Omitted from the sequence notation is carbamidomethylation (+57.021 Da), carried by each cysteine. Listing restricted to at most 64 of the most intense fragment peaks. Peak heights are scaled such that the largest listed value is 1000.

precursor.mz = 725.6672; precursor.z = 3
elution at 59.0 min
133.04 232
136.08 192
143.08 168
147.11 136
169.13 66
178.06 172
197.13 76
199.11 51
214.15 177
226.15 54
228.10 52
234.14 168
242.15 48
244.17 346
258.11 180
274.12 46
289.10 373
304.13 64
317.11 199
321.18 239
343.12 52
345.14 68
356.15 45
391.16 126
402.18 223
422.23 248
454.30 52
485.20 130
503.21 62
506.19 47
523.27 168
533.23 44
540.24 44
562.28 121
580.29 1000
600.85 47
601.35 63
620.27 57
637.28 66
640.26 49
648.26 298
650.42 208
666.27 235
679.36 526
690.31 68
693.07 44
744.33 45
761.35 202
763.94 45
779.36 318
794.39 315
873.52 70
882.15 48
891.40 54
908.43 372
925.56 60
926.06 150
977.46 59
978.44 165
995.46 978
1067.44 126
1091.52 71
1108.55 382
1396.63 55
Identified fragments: {"Imm-C(cam)": 133.04, "Imm-Y": 136.08, "b2": 143.08, "y1": 147.11, "internal QL-CO": 214.15, "y2": 234.14, "internal QL": 242.15, "b3": 258.11, "internal IC": 274.12, "internal CQ": 289.10, "internal SND": 317.11, "y3": 321.18, "b4": 345.14, "internal ICQ": 402.18, "y4": 422.23, "b6-H2O": 485.20, "b6": 503.21, "y5": 523.27, "y6-H2O": 562.28, "y6": 580.29, "b7-H2O": 648.26, "b7": 666.27, "y7": 679.36, "y13-NH3(2+)": 690.31, "b8-H2O": 761.35, "b8": 779.36, "y8": 794.39, "y9-NH3": 891.40, "y9": 908.43, "y10-H2O": 977.46, "y10-NH3": 978.44, "y10": 995.46, "b10": 1067.44, "y11-NH3": 1091.52, "y11": 1108.55, "y13": 1396.63}
ID: AADSGTYICQLSNDVGTTSSK - 99%
Modified residues: only the fixed ones | Molecular formula: C88H143N25O37S | Precursor mass error: +0.0 ppm | Matched intensity: 79% | Source protein: Titin (Ttn, A2ASS6) | Protein's organism: Mus musculus | Measured neutral mass: 2173.980 Da | Stretches of unproven order: G5-T6, C9-Q10

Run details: Origin (species): Mus musculus. Laser microdissection of type I and II soleus fiber sarcoplasm; formic acid lysis, reduction/alkylation, tryptic digestion; ~200 ng peptides on UltiMate 3000 nano LC coupled to Q Exactive, label-free DDA; Mascot search, spectral counting. Proteins were subjected to digestion with trypsin. The mass spectrometer was Q Exactive.